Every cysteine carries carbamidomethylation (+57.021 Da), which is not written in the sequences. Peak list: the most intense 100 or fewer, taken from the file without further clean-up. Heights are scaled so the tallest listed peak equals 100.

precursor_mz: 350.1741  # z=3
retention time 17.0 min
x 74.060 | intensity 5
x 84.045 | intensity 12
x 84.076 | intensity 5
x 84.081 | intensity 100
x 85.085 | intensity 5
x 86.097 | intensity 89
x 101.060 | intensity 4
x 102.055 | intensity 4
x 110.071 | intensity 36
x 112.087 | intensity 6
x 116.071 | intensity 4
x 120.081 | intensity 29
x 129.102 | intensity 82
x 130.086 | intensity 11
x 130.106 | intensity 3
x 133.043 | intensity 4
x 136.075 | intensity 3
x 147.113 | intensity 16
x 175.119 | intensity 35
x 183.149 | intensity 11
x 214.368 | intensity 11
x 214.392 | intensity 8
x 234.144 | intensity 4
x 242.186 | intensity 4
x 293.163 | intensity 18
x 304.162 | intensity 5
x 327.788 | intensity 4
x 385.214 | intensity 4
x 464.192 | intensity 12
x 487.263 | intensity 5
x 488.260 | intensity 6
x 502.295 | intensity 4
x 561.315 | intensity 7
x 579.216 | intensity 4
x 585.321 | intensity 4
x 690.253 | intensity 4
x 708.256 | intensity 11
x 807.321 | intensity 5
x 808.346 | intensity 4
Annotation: [(84.081, "immonium K-NH3"), (86.097, "immonium L/I"), (175.119, "y1"), (293.163, "b5++"), (464.192, "y3"), (84.045, "immonium E-H2O"), (708.256, "y5"), (112.087, "immonium R-NH3"), (807.321, "y6"), (85.085, "immonium K-NH3 isotope"), (304.162, "y2"), (585.321, "b5"), (579.216, "y4"), (133.043, "immonium C(cam)"), (690.253, "y5-H2O"), (102.055, "immonium E"), (242.186, "b2")]
Candidates:
- LKVEDCER (prob. 99%)
Calculated mass: 1047.5019 Da; Precursor mass error: -1.4 ppm; Share of listed intensity explained: 55%; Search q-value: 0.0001; Protein match: Guanine nucleotide exchange factor VAV2 (DPMN_146761, A0A9D4F6F7); Protein positions: 193-200; Species: Dreissena polymorpha; Measured neutral mass: 1047.500 Da

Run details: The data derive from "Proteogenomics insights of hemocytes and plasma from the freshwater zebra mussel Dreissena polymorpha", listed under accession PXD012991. This sample is of Dreissena polymorpha origin. The peptides result from digestion with trypsin. Recorded on Q Exactive.